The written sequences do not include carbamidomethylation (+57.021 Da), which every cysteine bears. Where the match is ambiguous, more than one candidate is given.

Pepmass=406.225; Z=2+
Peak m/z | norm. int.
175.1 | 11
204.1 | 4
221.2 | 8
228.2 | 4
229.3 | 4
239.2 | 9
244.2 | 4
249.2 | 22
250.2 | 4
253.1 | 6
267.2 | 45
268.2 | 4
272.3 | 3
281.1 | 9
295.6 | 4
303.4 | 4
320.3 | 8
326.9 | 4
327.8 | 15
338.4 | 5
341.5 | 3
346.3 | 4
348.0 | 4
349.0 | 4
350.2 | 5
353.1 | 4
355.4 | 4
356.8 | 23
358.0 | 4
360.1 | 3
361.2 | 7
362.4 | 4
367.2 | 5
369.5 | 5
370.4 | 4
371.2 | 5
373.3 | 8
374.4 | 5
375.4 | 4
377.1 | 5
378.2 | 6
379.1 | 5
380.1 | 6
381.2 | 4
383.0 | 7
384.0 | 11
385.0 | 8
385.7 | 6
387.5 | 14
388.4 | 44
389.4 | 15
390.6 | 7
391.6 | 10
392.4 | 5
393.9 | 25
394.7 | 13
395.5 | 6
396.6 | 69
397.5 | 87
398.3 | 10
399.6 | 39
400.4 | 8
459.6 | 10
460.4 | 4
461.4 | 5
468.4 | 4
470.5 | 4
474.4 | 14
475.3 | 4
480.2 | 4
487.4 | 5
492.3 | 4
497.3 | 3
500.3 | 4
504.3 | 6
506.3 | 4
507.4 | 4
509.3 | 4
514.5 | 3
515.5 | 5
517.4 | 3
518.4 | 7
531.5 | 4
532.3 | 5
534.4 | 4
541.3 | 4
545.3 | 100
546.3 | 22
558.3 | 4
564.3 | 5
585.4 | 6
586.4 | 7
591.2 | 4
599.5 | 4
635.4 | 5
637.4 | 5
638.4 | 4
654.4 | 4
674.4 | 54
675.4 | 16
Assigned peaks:
y1 +R	175.1
y4 +SVL	474.4
y5 +A	545.3
y6 +E	674.4
b2 +HE	267.2
b6	637.4
b2-H2O	249.2
b5-H2O	506.3
a2	239.2
p-H2O 2+	397.5
y4 isotope	475.3
y5 isotope	546.3
y6 isotope	675.4
ID: HEASVLR
Match confidence: very likely
Modified residues: none; Monoisotopic mass: 810.4348 Da; Explained intensity: 37%; Cleavages seen: 4 of 6; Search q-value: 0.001; Neutral mass: 810.435 Da; Residues whose order the peaks leave open: S4-L6

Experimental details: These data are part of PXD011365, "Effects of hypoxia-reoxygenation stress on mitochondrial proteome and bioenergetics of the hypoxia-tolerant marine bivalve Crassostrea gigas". The sample was obtained from Magallana gigas. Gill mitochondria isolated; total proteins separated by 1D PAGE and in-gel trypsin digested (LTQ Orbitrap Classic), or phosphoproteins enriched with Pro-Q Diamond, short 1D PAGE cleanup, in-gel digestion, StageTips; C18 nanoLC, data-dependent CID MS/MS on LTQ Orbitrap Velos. The sample: material: gill mitochondria; extract: phosphoprotein-enriched mitochondrial proteins. The proteins had been digested by trypsin. Low-resolution MS/MS; allow 0.5 m/z on fragment masses.